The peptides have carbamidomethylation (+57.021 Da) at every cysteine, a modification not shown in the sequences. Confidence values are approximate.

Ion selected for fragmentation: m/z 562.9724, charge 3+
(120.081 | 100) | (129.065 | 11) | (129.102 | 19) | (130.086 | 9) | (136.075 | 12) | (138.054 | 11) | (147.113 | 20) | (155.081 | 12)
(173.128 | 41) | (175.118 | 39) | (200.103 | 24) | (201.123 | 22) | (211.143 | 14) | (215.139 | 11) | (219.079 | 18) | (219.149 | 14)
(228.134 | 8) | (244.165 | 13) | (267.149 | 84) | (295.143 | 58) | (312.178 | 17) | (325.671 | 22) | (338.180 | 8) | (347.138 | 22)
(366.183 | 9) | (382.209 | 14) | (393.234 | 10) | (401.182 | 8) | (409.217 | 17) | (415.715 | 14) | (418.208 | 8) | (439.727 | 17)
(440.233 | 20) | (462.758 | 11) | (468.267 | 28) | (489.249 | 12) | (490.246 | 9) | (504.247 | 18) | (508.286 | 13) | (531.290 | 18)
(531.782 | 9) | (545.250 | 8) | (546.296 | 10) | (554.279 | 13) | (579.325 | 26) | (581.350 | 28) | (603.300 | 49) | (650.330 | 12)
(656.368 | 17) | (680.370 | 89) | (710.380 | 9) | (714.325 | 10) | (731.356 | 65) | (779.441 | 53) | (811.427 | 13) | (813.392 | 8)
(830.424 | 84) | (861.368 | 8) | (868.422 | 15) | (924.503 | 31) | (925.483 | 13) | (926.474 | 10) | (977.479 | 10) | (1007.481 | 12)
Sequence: RVHQEIDEVIGHVR [0.99]
PTMs: none | Precursor error: -0.5 ppm | Explained intensity: 21% | Cleavages seen: 8 of 13 | Organism: Mus musculus
Marked peaks: 120.081 is b2-NH3²⁺ | 175.118 is y1 | 468.267 is y4 | 581.350 is y5 | 325.671 is b5²⁺ | 504.247 is b8²⁺ | 439.727 is b7²⁺ | 382.209 is b6²⁺ | 1007.481 is b8 | 650.330 is b5 | 393.234 is b3
Another precursor seems to contribute: GAAM[Oxidation]VTAVAYR, charge 2, m/z 563.29; its peaks: 129.065 is b2 | 200.103 is b3 | 338.180 is y2 | 347.138 is b4 | 409.217 is y3 | 508.286 is y4 | 579.325 is y5 | 680.370 is y6 | 779.441 is y7 | 926.474 is y8

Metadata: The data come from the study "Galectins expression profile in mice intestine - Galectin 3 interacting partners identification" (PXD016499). The sample under study is from Mus musculus. Conditions of this sample: strain: C57BL/6; material: jejunum enterocytes. Protease used: trypsin. Fragmentation method: HCD.